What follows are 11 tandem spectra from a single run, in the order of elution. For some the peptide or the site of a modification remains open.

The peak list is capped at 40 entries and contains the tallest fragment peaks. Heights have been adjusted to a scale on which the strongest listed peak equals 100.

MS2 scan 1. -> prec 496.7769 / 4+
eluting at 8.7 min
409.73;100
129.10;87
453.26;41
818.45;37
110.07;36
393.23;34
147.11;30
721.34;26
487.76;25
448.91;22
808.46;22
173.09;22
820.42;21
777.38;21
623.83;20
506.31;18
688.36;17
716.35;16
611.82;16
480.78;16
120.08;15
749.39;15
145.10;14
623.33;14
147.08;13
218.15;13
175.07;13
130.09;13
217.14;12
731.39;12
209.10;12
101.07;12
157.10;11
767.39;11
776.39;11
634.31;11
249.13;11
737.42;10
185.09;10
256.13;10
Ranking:
* HAALIQKPLHGPTSM[Oxidation]PAAK (very likely)
Assigned peaks: 147.11: y1 | 218.15: y2 | 145.10: y3 2+ | 611.82: y12 2+ | 209.10: b2 | 393.23: b4 | 506.31: b5 | 129.10: y1-H2O | 130.09: y1-NH3 | 731.39: y14-NH3 2+ | 480.78: precursor-CH4SO 4+ | 256.13: internal-GPT | 101.07: Imm-Q | 110.07: Imm-H

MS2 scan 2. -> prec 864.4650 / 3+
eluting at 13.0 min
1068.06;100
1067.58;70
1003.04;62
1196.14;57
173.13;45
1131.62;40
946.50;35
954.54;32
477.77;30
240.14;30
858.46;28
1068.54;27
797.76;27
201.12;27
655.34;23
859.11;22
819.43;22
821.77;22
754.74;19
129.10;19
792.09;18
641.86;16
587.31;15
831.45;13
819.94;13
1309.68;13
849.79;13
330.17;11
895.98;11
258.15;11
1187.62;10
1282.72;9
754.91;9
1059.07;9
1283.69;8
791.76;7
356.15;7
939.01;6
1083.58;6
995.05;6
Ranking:
* TVEKEITERPVPEEPAAERPVSK (very likely)
Assigned peaks: 954.54: y9 | 477.77: y9 2+ | 1083.58: y10 | 1309.68: y12 | 655.34: y12 2+ | 831.45: y15 2+ | 895.98: y16 2+ | 946.50: y17 2+ | 1003.04: y18 2+ | 1067.58: y19 2+ | 1131.62: y20 2+ | 754.74: y20 3+ | 1196.14: y21 2+ | 797.76: y21 3+ | 201.12: b2 | 330.17: b3 | 587.31: b5 | 1282.72: b11 | 641.86: b11 2+ | 754.91: b13 2+ | 819.43: b14 2+ | 939.01: b17 2+ | 129.10: y1-H2O | 1059.07: y19-NH3 2+ | 1187.62: y21-NH3 2+ | 173.13: a2 | 858.46: precursor-H2O 3+ | 240.14: internal-PAA | 258.15: internal-EK | 356.15: internal-PEE

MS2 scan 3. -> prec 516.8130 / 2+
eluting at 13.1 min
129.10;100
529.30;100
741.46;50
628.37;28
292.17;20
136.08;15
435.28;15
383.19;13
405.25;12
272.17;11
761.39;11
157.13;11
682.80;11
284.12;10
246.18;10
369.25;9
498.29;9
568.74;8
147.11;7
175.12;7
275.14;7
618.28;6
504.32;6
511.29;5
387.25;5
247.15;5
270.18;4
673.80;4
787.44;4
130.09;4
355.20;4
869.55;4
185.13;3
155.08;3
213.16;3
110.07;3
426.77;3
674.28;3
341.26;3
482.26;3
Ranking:
* YKLVPGEVK (near certain)
Assigned peaks: 147.11: y1 | 246.18: y2 | 529.30: y5 | 628.37: y6 | 741.46: y7 | 869.55: y8 | 435.28: y8 2+ | 292.17: b2 | 405.25: b3 | 504.32: b4 | 787.44: b7 | 129.10: y1-H2O | 130.09: y1-NH3 | 511.29: y5-H2O | 426.77: y8-NH3 2+ | 275.14: b2-NH3 | 155.08: internal-PG | 213.16: internal-LV | 284.12: internal-PGE | 383.19: internal-VPGE | 136.08: Imm-Y

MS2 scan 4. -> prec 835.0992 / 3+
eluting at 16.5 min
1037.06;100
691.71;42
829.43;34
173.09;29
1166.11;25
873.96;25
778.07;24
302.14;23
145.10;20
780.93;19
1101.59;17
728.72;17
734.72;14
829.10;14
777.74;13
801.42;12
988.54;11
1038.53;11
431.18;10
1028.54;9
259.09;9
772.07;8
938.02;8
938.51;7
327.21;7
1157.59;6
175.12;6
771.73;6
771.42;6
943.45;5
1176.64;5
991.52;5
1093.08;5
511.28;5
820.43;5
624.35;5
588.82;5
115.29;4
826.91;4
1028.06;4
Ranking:
* TAEEPTKGELRDGKGYFLHAGAR (near certain)
Assigned peaks: 175.12: y1 | 511.28: y5 | 624.35: y6 | 771.42: y7 | 991.52: y9 | 1176.64: y11 | 588.82: y11 2+ | 780.93: y14 2+ | 873.96: y16 2+ | 938.02: y17 2+ | 988.54: y18 2+ | 1037.06: y19 2+ | 1101.59: y20 2+ | 734.72: y20 3+ | 1166.11: y21 2+ | 777.74: y21 3+ | 801.42: y22 3+ | 173.09: b2 | 302.14: b3 | 431.18: b4 | 943.45: b9 | 1028.06: y19-H2O 2+ | 1028.54: y19-NH3 2+ | 1093.08: y20-NH3 2+ | 1157.59: y21-NH3 2+ | 1038.53: b10-H2O | 145.10: a2 | 829.10: precursor-H2O 3+ | 829.43: precursor-NH3 3+ | 259.09: internal-EE | 327.21: internal-PTK | 778.07: y21 3+ M+1

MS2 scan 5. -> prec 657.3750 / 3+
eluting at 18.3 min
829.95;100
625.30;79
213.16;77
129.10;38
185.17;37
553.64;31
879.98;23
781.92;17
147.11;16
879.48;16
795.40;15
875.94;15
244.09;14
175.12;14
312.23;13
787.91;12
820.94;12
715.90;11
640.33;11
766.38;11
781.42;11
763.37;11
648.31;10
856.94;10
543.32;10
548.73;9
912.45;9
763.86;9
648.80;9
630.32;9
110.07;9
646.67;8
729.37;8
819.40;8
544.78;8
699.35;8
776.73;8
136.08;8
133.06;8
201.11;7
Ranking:
* VLVPMEDEIEIKNGKKK (very likely)
Assigned peaks: 147.11: y1 | 715.90: y12 2+ | 781.42: y13 2+ | 829.95: y14 2+ | 553.64: y14 3+ | 879.48: y15 2+ | 213.16: b2 | 312.23: b3 | 129.10: y1-H2O | 820.94: y14-H2O 2+ | 766.38: b7-H2O | 185.17: a2 | 781.92: y13 2+ M+1 | 879.98: y15 2+ M+1

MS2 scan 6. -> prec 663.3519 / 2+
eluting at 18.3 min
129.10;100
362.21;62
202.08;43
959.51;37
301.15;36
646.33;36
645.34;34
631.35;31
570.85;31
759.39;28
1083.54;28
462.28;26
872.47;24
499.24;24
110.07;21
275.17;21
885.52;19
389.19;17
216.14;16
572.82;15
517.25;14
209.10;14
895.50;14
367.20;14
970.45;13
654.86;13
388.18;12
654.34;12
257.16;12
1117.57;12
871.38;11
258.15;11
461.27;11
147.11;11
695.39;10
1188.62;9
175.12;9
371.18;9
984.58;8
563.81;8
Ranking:
* M[Oxidation]INRIDLSKGY (very likely)
Assigned peaks: 367.20: y3 | 759.39: b6 | 872.47: b7 | 959.51: b8 | 572.82: b10 2+ | 695.39: b6-CH4SO | 895.50: b8-CH4SO | 563.81: b10-H2O 2+ | 631.35: precursor-CH4SO 2+

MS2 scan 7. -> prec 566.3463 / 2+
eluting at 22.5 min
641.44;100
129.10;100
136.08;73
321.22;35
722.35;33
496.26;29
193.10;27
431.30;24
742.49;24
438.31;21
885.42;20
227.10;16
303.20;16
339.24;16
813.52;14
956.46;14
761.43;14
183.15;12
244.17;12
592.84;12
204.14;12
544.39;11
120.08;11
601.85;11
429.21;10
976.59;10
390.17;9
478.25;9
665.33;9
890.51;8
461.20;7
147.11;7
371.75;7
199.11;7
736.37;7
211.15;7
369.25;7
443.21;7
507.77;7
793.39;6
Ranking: unidentified
A peptide near this m/z would explain some peaks: GYKFPEYATPIKVGK, charge 3, m/z 566.65; its peaks: 147.11: y1 | 204.14: y2 | 303.20: y3 | 431.30: y4 | 496.26: b4 | 641.44: y6 | 722.35: b6 | 742.49: y7 | 813.52: y8 | 885.42: b7

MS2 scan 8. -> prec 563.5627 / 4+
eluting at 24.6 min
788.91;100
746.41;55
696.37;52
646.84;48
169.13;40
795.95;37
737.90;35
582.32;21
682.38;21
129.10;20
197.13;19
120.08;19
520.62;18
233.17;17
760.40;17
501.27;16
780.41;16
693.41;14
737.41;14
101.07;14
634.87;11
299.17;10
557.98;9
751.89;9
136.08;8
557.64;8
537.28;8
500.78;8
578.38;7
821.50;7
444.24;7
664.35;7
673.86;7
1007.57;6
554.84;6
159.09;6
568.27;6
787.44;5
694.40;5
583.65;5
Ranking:
* FILEHNTQPNVDDKLVAGLK (toss-up)
Assigned peaks: 634.87: y12 2+ | 583.65: y16 3+ | 664.35: y18 3+ | 129.10: y1-H2O | 233.17: a2 | 101.07: Imm-Q | 120.08: Imm-F

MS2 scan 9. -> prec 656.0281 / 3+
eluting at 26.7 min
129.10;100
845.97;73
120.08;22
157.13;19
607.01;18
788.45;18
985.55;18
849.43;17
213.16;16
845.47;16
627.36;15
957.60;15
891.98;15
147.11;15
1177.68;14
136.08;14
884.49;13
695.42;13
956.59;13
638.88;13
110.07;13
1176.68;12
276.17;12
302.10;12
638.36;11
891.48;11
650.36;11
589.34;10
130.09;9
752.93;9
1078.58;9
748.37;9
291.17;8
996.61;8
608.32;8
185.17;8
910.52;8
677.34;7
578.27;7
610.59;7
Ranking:
* ALYFRQGLEHLAEKYK (very likely)
Assigned peaks: 147.11: y1 | 638.36: y5 | 891.48: y14 2+ | 1078.58: b9 | 608.32: b10 2+ | 129.10: y1-H2O | 130.09: y1-NH3 | 157.13: a2 | 650.36: precursor-NH3 3+ | 110.07: Imm-H | 120.08: Imm-F | 136.08: Imm-Y | 891.98: y14 2+ M+1

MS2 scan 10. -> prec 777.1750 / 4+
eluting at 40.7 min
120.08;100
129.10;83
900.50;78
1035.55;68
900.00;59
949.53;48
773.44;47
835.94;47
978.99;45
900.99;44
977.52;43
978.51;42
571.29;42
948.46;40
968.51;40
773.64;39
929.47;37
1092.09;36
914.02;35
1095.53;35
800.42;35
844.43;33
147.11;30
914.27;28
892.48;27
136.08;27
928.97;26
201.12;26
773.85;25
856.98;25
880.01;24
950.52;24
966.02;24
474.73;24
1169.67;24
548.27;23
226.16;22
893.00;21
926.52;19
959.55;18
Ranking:
* FTSRNNVEFLVSDEAKVEPLIKELEAK (toss-up)
Assigned peaks: 147.11: y1 | 1169.67: y10 | 900.00: y16 2+ | 949.53: y17 2+ | 948.46: b8 | 474.73: b8 2+ | 1095.53: b9 | 548.27: b9 2+ | 129.10: y1-H2O | 201.12: y2-NH3 | 120.08: Imm-F | 900.50: y16 2+ M+1

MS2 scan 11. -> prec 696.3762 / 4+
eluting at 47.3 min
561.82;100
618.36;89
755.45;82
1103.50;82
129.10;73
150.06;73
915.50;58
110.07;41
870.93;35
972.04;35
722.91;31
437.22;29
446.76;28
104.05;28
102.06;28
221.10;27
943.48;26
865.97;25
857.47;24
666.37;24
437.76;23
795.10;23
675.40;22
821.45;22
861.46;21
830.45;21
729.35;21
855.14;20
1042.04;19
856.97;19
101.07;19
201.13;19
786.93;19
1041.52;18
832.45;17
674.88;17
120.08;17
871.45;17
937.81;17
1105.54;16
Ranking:
* DIAHPISAAAREVIQSAVLKAYQEAM (very likely)
Assigned peaks: 150.06: y1 | 221.10: y2 | 437.22: b4 | 666.37: b13 2+ | 722.91: b14 2+ | 786.93: b15 2+ | 830.45: b16 2+ | 865.97: b17 2+ | 915.50: b18 2+ | 972.04: b19 2+ | 821.45: b16-H2O 2+ | 856.97: b17-H2O 2+ | 201.13: a2 | 101.07: Imm-Q | 102.06: Imm-E | 104.05: Imm-M | 110.07: Imm-H | 857.47: b17-H2O 2+ M+1

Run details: Organism: Acididesulfobacillus acetoxydans. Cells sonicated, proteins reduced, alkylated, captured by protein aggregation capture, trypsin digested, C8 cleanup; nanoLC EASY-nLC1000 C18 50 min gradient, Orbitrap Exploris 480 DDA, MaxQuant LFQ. Sample details: strain: DSM 29876; material: cells; medium: anoxic basal medium with glycerol and yeast extract; time: mid-exponential phase; treatment: sulfate as electron acceptor (20 mM sulfate). Digested with trypsin. Instrument and fragmentation method: Orbitrap Exploris 480, HCD.